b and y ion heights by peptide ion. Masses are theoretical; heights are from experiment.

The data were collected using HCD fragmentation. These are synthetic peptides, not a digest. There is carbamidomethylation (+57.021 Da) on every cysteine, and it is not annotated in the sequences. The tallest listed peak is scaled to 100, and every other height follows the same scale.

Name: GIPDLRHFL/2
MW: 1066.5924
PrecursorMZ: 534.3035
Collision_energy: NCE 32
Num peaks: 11
171.113 4 b2
279.170 5 y2
343.211 9 y5(2+)
416.229 1 y3
449.251 100 y7(2+)
468.756 1 b8(2+)
572.330 4 y4
685.414 21 y5
789.437 2 b7
800.441 11 y6
897.494 41 y7

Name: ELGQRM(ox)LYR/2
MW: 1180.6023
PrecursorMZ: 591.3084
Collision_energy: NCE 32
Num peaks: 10
175.119 100 y1
243.134 16 b2
338.182 17 y2
451.266 17 y3
470.245 6 y7(2+)
526.787 81 y8(2+)
584.315 29 b5
598.302 9 y4
844.435 10 b7
1007.498 23 b8

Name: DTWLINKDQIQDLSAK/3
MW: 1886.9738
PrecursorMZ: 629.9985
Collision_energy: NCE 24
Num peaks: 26
147.113 2 y1
217.082 10 b2
218.150 1 y2
305.182 4 y3
331.179 2 y6(2+)
387.721 3 y7(2+)
403.161 19 b3
418.266 5 y4
493.751 2 b8(2+)
516.245 14 b4
533.293 6 y5
557.780 4 b9(2+)
573.312 6 y10(2+)
614.322 2 b10(2+)
629.329 4 b5
630.333 100 y11(2+)
661.352 20 y6
678.351 7 b11(2+)
686.875 72 y12(2+)
743.417 56 y13(2+)
774.436 7 y7
836.457 27 y14(2+)
902.494 2 y8
986.494 1 b8
1017.521 4 y9
1114.553 6 b9

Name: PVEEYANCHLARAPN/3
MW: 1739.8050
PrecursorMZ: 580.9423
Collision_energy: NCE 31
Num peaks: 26
133.061 39 y1
197.128 52 b2
230.114 31 y2
301.151 8 y3
326.171 13 b3
389.720 8 y7(2+)
455.214 8 b4
457.252 13 y4
469.735 8 y8(2+)
526.756 11 y9(2+)
528.289 43 y5
550.727 5 b9(2+)
562.275 19 y10(2+)
618.277 4 b5
641.373 33 y6
643.807 31 y11(2+)
708.328 31 y12(2+)
756.357 7 b13(2+)
772.849 100 y13(2+)
778.432 27 y7
822.383 47 y14(2+)
938.463 8 y8
963.388 4 b8
1052.505 10 y9
1123.542 6 y10
1415.648 3 y12